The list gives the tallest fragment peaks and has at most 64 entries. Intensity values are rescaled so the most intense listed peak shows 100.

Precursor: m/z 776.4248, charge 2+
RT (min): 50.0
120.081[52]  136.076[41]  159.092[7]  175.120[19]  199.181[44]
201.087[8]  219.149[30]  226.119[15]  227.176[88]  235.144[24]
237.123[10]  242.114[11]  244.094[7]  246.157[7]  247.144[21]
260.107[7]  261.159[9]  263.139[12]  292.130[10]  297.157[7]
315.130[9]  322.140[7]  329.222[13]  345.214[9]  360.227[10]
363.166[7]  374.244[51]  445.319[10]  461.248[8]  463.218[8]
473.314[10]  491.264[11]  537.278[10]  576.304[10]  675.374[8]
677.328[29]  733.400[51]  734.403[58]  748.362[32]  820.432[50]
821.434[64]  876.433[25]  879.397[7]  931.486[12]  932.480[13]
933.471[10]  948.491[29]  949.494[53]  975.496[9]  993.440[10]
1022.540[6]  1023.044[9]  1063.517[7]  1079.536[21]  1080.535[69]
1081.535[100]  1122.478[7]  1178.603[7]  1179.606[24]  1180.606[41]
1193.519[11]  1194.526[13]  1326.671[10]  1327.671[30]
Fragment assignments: y1 +R (175.120); y2 +A (246.157); y5 +SGF (537.278); y7 +PV (733.400); y8 +S (820.432); y9 +Q (948.491); y10 +M (1079.536); y11 +V (1178.603); b2 +LL (227.176); b3 +F (374.244); b4 +V (473.314); a2 (199.181); a4 (445.319); int SGF (292.130); int LFV (360.227); int SGFA (363.166); imm. F (120.081)
Suggested sequence: LLFVMQSPVSGFAR
How sure: 90%
Calculated monoisotopic mass: 1550.8279 Da | Precursor mass error: +4.6 ppm | Neutral mass: 1550.835 Da

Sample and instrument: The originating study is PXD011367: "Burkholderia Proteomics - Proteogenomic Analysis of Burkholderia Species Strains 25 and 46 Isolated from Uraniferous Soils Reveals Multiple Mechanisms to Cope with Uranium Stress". Sampled organism(s): Burkholderia sp. H5.7(2011). Sample details: strain: SRS-46; genome: SAMN08567954; material: cells; treatment: untreated (no uranium); dose: 0 µM uranium; time: 1 day; medium: 4 M medium with 0.04% yeast extract. Peptides were generated by digestion with trypsin. The instrument was Q Exactive.